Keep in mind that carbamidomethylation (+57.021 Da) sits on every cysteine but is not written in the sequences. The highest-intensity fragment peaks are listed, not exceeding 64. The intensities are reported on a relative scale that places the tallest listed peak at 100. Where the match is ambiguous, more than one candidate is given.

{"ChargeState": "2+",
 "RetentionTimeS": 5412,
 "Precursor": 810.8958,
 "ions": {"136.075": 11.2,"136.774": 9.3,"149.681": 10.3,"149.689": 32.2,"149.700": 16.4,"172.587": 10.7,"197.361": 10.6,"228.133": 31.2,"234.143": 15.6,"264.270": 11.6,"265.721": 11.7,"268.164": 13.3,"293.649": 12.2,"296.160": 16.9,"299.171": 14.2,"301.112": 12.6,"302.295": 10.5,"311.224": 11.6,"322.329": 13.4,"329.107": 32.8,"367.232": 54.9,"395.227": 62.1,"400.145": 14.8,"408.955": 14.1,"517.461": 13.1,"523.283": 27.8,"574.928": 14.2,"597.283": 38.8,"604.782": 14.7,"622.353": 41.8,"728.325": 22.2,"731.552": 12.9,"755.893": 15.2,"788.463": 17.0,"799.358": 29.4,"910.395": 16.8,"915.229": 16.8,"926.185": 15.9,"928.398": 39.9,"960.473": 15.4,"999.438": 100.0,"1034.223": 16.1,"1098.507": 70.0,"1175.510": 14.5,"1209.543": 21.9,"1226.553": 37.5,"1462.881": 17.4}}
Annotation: 234.143 y2 | 597.283 y5 | 728.325 y6 | 799.358 y7 | 928.398 y8 | 999.438 y9 | 1098.507 y10 | 1226.553 y11 | 296.160 b3 | 395.227 b4 | 523.283 b5 | 622.353 b6 | 910.395 y8-H2O | 1209.543 y11-NH3 | 604.782 y11-H2O^2+ | 268.164 a3 | 367.232 a4 | 228.133 internal VQ | 299.171 internal AVQ
Best hit: (pyro)-ELAVQVAEAMTDFSK
Confidence in the match: more likely than not

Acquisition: The peptides come from proteins digested with trypsin. Recorded with HCD fragmentation (instrument: Orbitrap Fusion Lumos).